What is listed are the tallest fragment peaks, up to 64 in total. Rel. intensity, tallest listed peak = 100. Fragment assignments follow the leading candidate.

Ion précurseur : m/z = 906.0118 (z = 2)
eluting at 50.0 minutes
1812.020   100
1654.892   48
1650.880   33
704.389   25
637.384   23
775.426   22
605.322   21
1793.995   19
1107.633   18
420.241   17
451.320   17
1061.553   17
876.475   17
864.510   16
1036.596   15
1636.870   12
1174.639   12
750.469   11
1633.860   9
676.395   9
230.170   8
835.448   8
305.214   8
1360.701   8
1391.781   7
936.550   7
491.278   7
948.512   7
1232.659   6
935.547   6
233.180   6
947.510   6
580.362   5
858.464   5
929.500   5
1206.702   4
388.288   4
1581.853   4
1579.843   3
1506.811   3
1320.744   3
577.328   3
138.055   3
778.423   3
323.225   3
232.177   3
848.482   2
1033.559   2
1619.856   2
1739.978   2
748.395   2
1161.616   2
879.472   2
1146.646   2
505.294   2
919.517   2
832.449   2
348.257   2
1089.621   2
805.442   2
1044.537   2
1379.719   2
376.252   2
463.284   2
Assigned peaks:
451.320  y1+
580.362  y2+
637.384  y3+
750.469  y4+
864.510  y5+
935.547  y6+
1036.596  y7+
1107.633  y8+
1206.702  y9+
1320.744  y10+
1391.781  y11+
420.241  b1+
491.278  b2+
605.322  b3+
704.389  b4+
775.426  b5+
876.475  b6+
947.510  b7+
1061.553  b8+
1174.639  b9+
1360.701  b11+
1089.621  y8-H2O+
858.464  b6-H2O+
929.500  b7-H2O+
1044.537  b8-NH3+
463.284  a2+
577.328  a3+
676.395  a4+
848.482  a6+
919.517  a7+
1033.559  a8+
1146.646  a9+
305.214  intact tag
936.550  y6+ M+1
948.512  b7+ M+1
Call: (tmtpro)-DANVATANLGEK(tmtpro) (prob. 99%)
Modified residues: a TMTpro tag on the N-terminus and a TMTpro tag on K12
Error: +0.5 ppm
Intensity explained: 53%
Backbone bonds with an ion: 11 of 11
Protein match: Secretogranin-1 (Chgb, O35314)
Measured neutral mass: 1810.009 Da

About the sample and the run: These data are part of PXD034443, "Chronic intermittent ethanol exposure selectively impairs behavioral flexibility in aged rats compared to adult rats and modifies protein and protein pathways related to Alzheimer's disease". The sample was obtained from Rattus norvegicus. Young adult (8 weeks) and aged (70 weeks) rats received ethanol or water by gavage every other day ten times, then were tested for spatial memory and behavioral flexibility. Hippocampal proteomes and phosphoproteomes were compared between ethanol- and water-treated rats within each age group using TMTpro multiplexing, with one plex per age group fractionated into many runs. Sample conditions: material: hippocampus; time: aged (70 weeks old at start); tmt mix: ethanol gavage and water gavage rats; fraction: 21. The digesting enzyme was trypsin. Instrument used: Q Exactive HF.